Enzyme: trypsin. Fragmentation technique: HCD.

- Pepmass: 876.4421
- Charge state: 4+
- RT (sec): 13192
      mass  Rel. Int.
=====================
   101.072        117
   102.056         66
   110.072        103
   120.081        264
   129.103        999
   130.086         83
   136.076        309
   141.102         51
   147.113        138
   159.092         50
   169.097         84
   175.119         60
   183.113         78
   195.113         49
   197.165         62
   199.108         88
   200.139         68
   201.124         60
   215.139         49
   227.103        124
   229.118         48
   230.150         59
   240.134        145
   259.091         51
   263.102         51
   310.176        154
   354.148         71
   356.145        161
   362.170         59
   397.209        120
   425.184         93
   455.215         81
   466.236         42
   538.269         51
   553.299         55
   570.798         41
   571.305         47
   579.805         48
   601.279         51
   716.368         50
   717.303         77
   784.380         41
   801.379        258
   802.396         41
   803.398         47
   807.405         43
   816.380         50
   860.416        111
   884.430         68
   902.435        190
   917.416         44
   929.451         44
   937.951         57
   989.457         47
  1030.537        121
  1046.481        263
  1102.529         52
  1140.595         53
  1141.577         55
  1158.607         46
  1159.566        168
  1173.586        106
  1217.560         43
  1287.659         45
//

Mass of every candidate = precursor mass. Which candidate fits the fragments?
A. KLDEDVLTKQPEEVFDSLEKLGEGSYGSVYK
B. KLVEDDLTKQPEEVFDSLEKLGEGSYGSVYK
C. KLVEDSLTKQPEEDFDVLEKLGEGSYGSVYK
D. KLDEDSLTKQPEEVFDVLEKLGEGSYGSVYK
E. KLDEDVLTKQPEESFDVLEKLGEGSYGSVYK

Option D. b and y ion matches: 11 for A, 10 for B, 12 for C, 16 for D and 13 for E.

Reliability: 98%
Peak annotations:
147.113: y1
310.176: y2
553.299: y5
716.368: y6
803.398: y7
860.416: y8
989.457: y9
1046.481: y10
1159.566: y11
1287.659: y12
601.279: b5
1030.537: b9
1158.607: b10
579.805: b10^2+
538.269: b14^3+
937.951: b16^2+
129.103: y1-H2O
130.086: y1-NH3
784.380: b7-NH3
884.430: b8-H2O
1140.595: b10-H2O
1141.577: b10-NH3
570.798: b10-H2O^2+
929.451: b16-NH3^2+
183.113: int(SL-H2O)
199.108: int(PE-CO)
201.124: int(SL)
215.139: int(LT)
227.103: int(PE)
229.118: int(LD)
230.150: int(TK)
259.091: int(EE)
263.102: int(FD)
356.145: int(PEE)
362.170: int(VFD)
455.215: int(PEEV)
101.072: Imm-Q
102.056: Imm-E
120.081: Imm-F
136.076: Imm-Y
571.305: b10-H2O^2+ M+1